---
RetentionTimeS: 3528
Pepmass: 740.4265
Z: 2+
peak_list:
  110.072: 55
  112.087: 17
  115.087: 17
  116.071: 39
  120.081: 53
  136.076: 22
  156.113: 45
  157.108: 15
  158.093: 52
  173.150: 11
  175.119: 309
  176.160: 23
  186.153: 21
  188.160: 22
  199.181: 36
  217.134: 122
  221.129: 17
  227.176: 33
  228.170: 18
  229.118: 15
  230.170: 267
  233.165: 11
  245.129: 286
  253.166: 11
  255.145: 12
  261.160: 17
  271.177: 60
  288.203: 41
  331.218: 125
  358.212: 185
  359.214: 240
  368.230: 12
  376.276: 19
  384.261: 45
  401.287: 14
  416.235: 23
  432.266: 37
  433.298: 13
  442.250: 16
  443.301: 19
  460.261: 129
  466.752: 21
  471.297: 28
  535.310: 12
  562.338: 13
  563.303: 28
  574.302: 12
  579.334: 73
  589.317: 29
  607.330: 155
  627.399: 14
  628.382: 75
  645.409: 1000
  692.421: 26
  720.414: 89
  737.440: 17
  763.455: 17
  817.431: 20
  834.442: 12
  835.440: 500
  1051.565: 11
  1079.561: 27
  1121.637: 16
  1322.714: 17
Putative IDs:
1. (tmt)-ETFLDPFILR (99%)
Mods: a TMT 6/10/11-plex tag on the N-terminus | Elemental formula: C68[13C]4H111N14[15N]O18 | Monoisotopic mass: 1478.8336 Da | Mass error: +3.3 ppm | Share of listed intensity explained: 88% | Backbone bonds with an ion: 8 of 9 | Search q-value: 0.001 | Protein match: Receptor-type tyrosine-protein phosphatase gamma (Ptprg, Q05909) | Residues: 230-239 | Observed mass: 1478.838 Da | Residues whose order the peaks leave open: P6-F7
Peak labels: 112.087 -> imm. R-NH3 | 120.081 -> imm. F | 157.108 -> y(1)-H2O | 158.093 -> y(1)-NH3 | 175.119 -> y(1) | 199.181 -> internal IL-CO | 217.134 -> internal PF-CO | 227.176 -> internal IL | 229.118 -> internal LD | 230.170 -> whole tag | 233.165 -> internal FL-CO | 245.129 -> internal PF | 261.160 -> internal FL | 271.177 -> y(2)-NH3 | 288.203 -> y(2) | 331.218 -> a(1) | 358.212 -> internal PFI | 359.214 -> b(1) | 384.261 -> y(3)-NH3 | 401.287 -> y(3) | 432.266 -> a(2) | 442.250 -> b(2)-H2O | 460.261 -> b(2) | 471.297 -> internal PFIL | 579.334 -> a(3) | 589.317 -> b(3)-H2O | 607.330 -> b(3) | 628.382 -> y(5)-NH3 | 645.409 -> y(5) | 692.421 -> a(4) | 720.414 -> b(4) | 817.431 -> b(5)-H2O | 835.440 -> b(5) | 1051.565 -> a(7) | 1079.561 -> b(7) | 1121.637 -> y(9)

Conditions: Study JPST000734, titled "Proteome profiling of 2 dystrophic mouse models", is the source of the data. Species sampled: Mus musculus. The proteins were cleaved with trypsin. Instrument used: Q Exactive. Fragmentation used: HCD.